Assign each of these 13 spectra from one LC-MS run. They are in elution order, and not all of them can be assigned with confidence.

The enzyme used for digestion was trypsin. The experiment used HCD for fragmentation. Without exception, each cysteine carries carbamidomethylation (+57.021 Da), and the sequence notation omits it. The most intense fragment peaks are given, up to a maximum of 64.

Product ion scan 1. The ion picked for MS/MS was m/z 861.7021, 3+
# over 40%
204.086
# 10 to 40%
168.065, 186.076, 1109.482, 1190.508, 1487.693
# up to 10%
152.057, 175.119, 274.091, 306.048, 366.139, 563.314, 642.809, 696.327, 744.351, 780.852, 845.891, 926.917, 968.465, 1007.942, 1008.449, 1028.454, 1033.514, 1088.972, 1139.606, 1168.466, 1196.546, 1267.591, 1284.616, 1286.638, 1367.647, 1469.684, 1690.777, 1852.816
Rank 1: YKN(HexNAc4Hex3)NSDISSTR
Conf.: 0.90
Other candidates: n/a
Modifications: an N-glycan of composition HexNAc4Hex3 on N3
Formula: C102H167N21O56
Calculated monoisotopic mass: 2582.0866 Da
Bonds covered: 2 of 10
Measured neutral mass: 2582.084 Da
Order taken from the database: Y1-D6, I7-T10
Assignments: 175.119: y1 | 563.314: y5 | 168.065: oxonium HexNAc-2H2O | 186.076: oxonium HexNAc-H2O | 204.086: oxonium HexNAc | 366.139: oxonium HexHexNAc | 642.809: Y0++ | 744.351: Y1++ | 845.891: Y2++ | 926.917: Y3++ | 1007.942: Y4++ | 1088.972: Y5++ | 1284.616: Y0 | 1487.693: Y1 | 1690.777: Y2 | 1852.816: Y3 | 1008.449: Y4++ 13C

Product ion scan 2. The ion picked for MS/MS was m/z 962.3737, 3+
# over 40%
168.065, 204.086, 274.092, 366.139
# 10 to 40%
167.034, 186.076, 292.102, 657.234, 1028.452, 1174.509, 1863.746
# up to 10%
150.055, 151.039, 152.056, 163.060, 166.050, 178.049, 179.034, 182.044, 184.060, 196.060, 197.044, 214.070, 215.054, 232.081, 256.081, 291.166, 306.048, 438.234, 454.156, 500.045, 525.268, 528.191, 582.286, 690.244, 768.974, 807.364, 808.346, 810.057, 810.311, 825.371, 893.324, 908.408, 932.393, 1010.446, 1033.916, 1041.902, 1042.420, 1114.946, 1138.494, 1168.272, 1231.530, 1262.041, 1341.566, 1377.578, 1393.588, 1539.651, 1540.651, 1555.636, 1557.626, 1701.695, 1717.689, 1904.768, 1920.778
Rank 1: EN(HexNAc4Hex5Fuc1NeuAc1)GSFSGK
Conf.: 0.90
Other candidates: n/a
Modifications: an N-glycan of composition HexNAc4Hex5Fuc1NeuAc1 on N2
Formula: C113H181N15O71
Calculated monoisotopic mass: 2884.1014 Da
Bonds covered: 4 of 7
Measured neutral mass: 2884.099 Da
Order taken from the database: E1-N2, S6-K8
Assignments: 291.166: y3 | 438.234: y4 | 525.268: y5 | 582.286: y6 | 168.065: oxonium HexNAc-2H2O | 186.076: oxonium HexNAc-H2O | 204.086: oxonium HexNAc | 274.092: oxonium NeuAc-H2O | 292.102: oxonium NeuAc | 366.139: oxonium HexHexNAc | 528.191: oxonium Hex2HexNAc | 657.234: oxonium HexHexNAcNeuAc | 825.371: Y0 | 1028.452: Y1 | 1174.509: Y1+Fuc | 1231.530: Y2 | 1377.578: Y2+Fuc | 1393.588: Y3 | 1555.636: Y4 | 1717.689: Y5

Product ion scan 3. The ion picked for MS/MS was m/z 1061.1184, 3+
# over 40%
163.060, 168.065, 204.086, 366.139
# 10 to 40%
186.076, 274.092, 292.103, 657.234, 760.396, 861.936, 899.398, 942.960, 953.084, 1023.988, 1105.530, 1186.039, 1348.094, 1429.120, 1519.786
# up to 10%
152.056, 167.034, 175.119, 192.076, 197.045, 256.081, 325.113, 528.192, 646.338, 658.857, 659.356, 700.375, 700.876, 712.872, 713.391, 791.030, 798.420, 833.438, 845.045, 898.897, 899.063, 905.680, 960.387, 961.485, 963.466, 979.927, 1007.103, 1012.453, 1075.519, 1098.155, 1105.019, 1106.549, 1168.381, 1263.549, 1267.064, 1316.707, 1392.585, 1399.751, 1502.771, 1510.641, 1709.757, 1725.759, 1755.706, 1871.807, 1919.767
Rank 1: KLNYTLSQGHR carrying about 1865 Da of N-glycan of unsettled composition
Conf.: 0.90
Other candidates: n/a
Measured neutral mass: 3180.333 Da
Assignments: 175.119: y1 | 798.420: y7 | 961.485: y8 | 1075.519: y9 | 168.065: oxonium HexNAc-2H2O | 186.076: oxonium HexNAc-H2O | 204.086: oxonium HexNAc | 366.139: oxonium HexHexNAc | 528.192: oxonium Hex2HexNAc | 658.857: Y0++ | 760.396: Y1++ | 861.936: Y2++ | 942.960: Y3++ | 1023.988: Y4++ | 1105.019: Y5++ | 1316.707: Y0 | 1519.786: Y1 | 659.356: Y0++ 13C | 1105.530: Y5++ 13C

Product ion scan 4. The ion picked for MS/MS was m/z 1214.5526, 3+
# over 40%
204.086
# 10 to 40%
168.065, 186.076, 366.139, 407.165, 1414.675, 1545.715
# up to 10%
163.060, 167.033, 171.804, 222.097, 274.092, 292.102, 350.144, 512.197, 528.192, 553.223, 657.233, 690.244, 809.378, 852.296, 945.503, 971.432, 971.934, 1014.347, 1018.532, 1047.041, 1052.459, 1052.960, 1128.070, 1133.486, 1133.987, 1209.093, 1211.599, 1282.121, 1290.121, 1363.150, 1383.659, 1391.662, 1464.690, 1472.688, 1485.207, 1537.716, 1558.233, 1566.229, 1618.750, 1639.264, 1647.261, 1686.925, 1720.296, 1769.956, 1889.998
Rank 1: unassigned
Measured neutral mass: 3640.636 Da

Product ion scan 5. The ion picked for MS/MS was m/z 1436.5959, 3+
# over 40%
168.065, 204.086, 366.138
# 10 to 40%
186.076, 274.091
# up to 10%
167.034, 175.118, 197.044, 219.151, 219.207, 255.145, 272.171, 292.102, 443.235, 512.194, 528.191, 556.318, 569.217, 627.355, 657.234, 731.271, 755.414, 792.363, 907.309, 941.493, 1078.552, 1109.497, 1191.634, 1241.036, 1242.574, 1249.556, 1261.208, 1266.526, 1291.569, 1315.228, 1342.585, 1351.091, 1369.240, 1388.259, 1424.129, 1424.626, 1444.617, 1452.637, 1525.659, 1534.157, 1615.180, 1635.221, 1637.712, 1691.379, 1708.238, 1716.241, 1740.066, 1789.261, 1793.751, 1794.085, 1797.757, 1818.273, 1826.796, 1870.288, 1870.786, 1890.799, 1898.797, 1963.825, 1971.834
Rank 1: CSGDGLDSDGNQTLHWQAIGNPR plus an N-glycan near 1810 Da; its composition is open
Conf.: 0.90
Other candidates: n/a
Measured neutral mass: 4306.766 Da
Assignments: 175.118: y1 | 272.171: y2 | 443.235: y4 | 556.318: y5 | 627.355: y6 | 755.414: y7 | 941.493: y8 | 1078.552: y9 | 1191.634: y10 | 907.309: b9 | 255.145: y2-NH3 | 168.065: oxonium HexNAc-2H2O | 186.076: oxonium HexNAc-H2O | 204.086: oxonium HexNAc | 366.138: oxonium HexHexNAc | 512.194: oxonium HexHexNAcFuc | 528.191: oxonium Hex2HexNAc | 1249.556: Y0++ | 1351.091: Y1++ | 1424.129: Y1+Fuc++ | 1452.637: Y2++ | 1525.659: Y2+Fuc++ | 1424.626: Y1+Fuc++ 13C

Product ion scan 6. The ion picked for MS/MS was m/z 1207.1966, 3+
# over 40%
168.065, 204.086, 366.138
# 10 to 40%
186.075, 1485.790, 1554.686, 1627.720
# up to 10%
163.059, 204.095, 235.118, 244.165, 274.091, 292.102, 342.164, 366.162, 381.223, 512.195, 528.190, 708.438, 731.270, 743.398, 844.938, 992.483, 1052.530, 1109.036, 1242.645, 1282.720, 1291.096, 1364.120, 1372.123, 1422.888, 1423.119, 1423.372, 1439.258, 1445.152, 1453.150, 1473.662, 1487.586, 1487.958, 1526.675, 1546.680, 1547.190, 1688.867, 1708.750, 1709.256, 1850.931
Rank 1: AEFNITLIHPK, glycosylated (about 2337 Da of glycan, composition uncertain)
Conf.: 0.90
Other candidates: n/a
Measured neutral mass: 3618.568 Da
Assignments: 244.165: y2 | 381.223: y3 | 708.438: y6 | 168.065: oxonium HexNAc-2H2O | 186.075: oxonium HexNAc-H2O | 204.086: oxonium HexNAc | 366.138: oxonium HexHexNAc | 512.195: oxonium HexHexNAcFuc | 528.190: oxonium Hex2HexNAc | 743.398: Y1++ | 844.938: Y2++ | 1282.720: Y0 | 1485.790: Y1 | 1688.867: Y2 | 1850.931: Y3 | 235.118: int. HP

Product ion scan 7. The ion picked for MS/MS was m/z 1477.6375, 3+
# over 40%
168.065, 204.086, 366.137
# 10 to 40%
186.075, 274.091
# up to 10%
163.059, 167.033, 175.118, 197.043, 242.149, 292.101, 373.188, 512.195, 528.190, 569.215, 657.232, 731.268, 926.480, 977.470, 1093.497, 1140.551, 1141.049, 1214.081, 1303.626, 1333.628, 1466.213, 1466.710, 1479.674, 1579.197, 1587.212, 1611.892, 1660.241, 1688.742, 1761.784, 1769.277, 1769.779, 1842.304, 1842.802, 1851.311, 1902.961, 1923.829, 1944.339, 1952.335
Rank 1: unassigned
Measured neutral mass: 4429.891 Da

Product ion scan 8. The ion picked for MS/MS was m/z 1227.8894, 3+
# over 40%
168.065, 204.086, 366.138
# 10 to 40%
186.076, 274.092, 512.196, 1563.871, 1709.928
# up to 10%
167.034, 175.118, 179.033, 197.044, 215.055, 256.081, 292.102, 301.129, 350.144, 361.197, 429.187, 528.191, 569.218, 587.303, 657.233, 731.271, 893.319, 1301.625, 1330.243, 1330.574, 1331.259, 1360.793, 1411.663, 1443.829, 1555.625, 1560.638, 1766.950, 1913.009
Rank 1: not identified
Measured neutral mass: 3680.646 Da

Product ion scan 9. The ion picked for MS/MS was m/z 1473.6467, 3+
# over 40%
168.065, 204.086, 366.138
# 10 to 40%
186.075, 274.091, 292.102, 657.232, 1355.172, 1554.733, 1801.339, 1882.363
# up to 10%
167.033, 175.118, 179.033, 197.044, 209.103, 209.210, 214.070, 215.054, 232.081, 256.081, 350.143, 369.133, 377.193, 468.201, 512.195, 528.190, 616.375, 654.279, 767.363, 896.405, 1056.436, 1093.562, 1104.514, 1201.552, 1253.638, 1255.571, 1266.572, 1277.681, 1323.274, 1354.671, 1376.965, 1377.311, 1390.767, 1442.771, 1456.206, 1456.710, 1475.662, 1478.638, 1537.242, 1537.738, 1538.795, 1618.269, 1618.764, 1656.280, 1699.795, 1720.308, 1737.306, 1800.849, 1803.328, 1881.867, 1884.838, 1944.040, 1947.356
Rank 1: AHCVWLECPIPDAPVVTNVTVK carrying about 1914 Da of N-glycan of unsettled composition
Conf.: 0.90
Other candidates: n/a
Measured neutral mass: 4417.918 Da
Assignments: 209.103: b2 | 369.133: b3 | 468.201: b4 | 654.279: b5 | 767.363: b6 | 896.405: b7 | 1056.436: b8 | 1266.572: b10 | 1478.638: b12 | 168.065: oxonium HexNAc-2H2O | 186.075: oxonium HexNAc-H2O | 204.086: oxonium HexNAc | 274.091: oxonium NeuAc-H2O | 292.102: oxonium NeuAc | 366.138: oxonium HexHexNAc | 528.190: oxonium Hex2HexNAc | 657.232: oxonium HexHexNAcNeuAc | 1354.671: Y1++ | 1456.206: Y2++ | 1537.242: Y3++ | 1618.269: Y4++ | 1355.172: Y1++ 13C | 1456.710: Y2++ 13C | 1537.738: Y3++ 13C | 1618.764: Y4++ 13C

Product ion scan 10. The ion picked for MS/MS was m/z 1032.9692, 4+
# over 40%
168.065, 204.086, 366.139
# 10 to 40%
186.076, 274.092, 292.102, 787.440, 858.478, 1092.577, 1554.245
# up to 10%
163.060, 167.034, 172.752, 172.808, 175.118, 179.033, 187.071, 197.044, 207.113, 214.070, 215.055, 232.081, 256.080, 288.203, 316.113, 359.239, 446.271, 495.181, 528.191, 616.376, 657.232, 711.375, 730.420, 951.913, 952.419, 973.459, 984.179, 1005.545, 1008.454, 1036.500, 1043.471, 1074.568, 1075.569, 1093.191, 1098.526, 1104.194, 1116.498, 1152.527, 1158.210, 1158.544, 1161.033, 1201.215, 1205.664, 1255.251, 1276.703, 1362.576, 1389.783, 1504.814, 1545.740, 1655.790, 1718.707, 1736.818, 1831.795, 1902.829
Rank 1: ADEATTQKQSGEDNQDLAISFAGNGLSALR with O-linked sugar of composition HexNAc2Hex2NeuAc1 (+1021.360 Da) (unlocalised)
Conf.: 0.90
Other candidates: n/a
Measured neutral mass: 4127.848 Da
Assignments: 175.118: y1 | 288.203: y2 | 359.239: y3 | 446.271: y4 | 616.376: y6 | 730.420: y7 | 787.440: y8 | 858.478: y9 | 1005.545: y10 | 1092.577: y11 | 1205.664: y12 | 1276.703: y13 | 1389.783: y14 | 1504.814: y15 | 187.071: b2 | 316.113: b3 | 973.459: b9 | 1718.707: b16 | 1831.795: b17 | 1902.829: b18 | 951.913: b18++ | 1008.454: b19++ | 1161.033: b22++ | 1074.568: y11-H2O | 1043.471: b10-NH3 | 1116.498: b21-H2O++ | 168.065: oxonium HexNAc-2H2O | 186.076: oxonium HexNAc-H2O | 204.086: oxonium HexNAc | 274.092: oxonium NeuAc-H2O | 292.102: oxonium NeuAc | 366.139: oxonium HexHexNAc | 528.191: oxonium Hex2HexNAc | 657.232: oxonium HexHexNAcNeuAc | 1036.500: Y0+++ | 1104.194: Y1+++ | 1554.245: Y0++ | 1655.790: Y1++ | 952.419: b18++ 13C | 1075.569: y11-H2O 13C

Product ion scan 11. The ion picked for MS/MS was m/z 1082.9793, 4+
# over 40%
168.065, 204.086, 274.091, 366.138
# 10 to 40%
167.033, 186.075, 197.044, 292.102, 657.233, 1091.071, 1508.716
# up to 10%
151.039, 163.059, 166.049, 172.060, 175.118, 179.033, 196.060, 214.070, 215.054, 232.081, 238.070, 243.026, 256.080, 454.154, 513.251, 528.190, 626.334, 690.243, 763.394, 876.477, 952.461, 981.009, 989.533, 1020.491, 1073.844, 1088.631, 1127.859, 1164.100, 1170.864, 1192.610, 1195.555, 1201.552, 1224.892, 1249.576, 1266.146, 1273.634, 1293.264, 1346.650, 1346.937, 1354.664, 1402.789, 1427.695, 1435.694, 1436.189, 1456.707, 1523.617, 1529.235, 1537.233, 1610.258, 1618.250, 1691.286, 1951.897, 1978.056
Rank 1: NSFN(HexNAc4Hex5Fuc1NeuAc2)ISNLLVLHLSHNR
Conf.: 0.90
Other candidates: n/a
Modifications: an N-glycan of composition HexNAc4Hex5Fuc1NeuAc2 on N4
Formula: C177H286N34O90
Calculated monoisotopic mass: 4327.8848 Da
Bonds covered: 7 of 16
Measured neutral mass: 4327.888 Da
Order taken from the database: N1-I5, S6-L8, L9-V10, S14-N16
Assignments: 175.118: y1 | 513.251: y4 | 626.334: y5 | 763.394: y6 | 876.477: y7 | 1088.631: y9 | 1402.789: y12 | 168.065: oxonium HexNAc-2H2O | 186.075: oxonium HexNAc-H2O | 204.086: oxonium HexNAc | 274.091: oxonium NeuAc-H2O | 292.102: oxonium NeuAc | 366.138: oxonium HexHexNAc | 528.190: oxonium Hex2HexNAc | 657.233: oxonium HexHexNAcNeuAc | 989.533: Y0++ | 1091.071: Y1++ | 1164.100: Y1+Fuc++ | 1192.610: Y2++ | 1273.634: Y3++ | 1354.664: Y4++ | 1435.694: Y5++ | 1978.056: Y0 | 1436.189: Y5++ 13C

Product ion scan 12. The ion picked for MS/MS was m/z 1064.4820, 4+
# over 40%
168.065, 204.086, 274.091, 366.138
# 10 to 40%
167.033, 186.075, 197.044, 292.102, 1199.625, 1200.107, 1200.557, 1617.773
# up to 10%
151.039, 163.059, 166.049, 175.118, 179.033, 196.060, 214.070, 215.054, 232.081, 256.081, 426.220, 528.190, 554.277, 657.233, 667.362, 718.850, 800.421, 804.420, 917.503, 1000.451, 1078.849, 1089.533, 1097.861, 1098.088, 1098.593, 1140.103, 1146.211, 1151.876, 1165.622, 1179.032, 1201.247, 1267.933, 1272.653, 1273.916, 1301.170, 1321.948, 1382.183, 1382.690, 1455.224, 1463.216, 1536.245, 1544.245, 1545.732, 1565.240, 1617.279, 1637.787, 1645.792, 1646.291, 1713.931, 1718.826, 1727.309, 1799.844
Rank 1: LGSFEGLVN(HexNAc4Hex5Fuc1NeuAc1)LTFIHLQHNR
Conf.: 0.90
Other candidates: n/a
Modifications: an N-glycan of composition HexNAc4Hex5Fuc1NeuAc1 on N9
Formula: C179H284N34O84
Calculated monoisotopic mass: 4253.8997 Da
Bonds covered: 7 of 18
Measured neutral mass: 4253.899 Da
Order taken from the database: L1-L10, T11-F12, H17-N18
Assignments: 175.118: y1 | 426.220: y3 | 554.277: y4 | 667.362: y5 | 804.420: y6 | 917.503: y7 | 1165.622: y9 | 168.065: oxonium HexNAc-2H2O | 186.075: oxonium HexNAc-H2O | 204.086: oxonium HexNAc | 274.091: oxonium NeuAc-H2O | 292.102: oxonium NeuAc | 366.138: oxonium HexHexNAc | 528.190: oxonium Hex2HexNAc | 657.233: oxonium HexHexNAcNeuAc | 1098.088: Y0++ | 1199.625: Y1++ | 1272.653: Y1+Fuc++ | 1301.170: Y2++ | 1382.183: Y3++ | 1463.216: Y4++ | 1544.245: Y5++ | 1098.593: Y0++ 13C | 1382.690: Y3++ 13C

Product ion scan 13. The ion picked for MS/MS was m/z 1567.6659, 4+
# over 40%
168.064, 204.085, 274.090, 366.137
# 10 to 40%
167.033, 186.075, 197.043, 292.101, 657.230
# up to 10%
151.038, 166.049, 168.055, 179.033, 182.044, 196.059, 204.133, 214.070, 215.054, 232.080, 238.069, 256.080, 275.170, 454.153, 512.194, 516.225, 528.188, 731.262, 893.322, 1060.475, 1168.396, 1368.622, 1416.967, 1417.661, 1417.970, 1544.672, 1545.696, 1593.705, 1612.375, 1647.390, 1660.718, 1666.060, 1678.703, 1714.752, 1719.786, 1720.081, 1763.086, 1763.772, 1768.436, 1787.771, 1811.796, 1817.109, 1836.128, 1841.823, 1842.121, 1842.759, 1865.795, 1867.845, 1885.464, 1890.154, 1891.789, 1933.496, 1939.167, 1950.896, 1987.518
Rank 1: no peptide assigned
Measured neutral mass: 6266.634 Da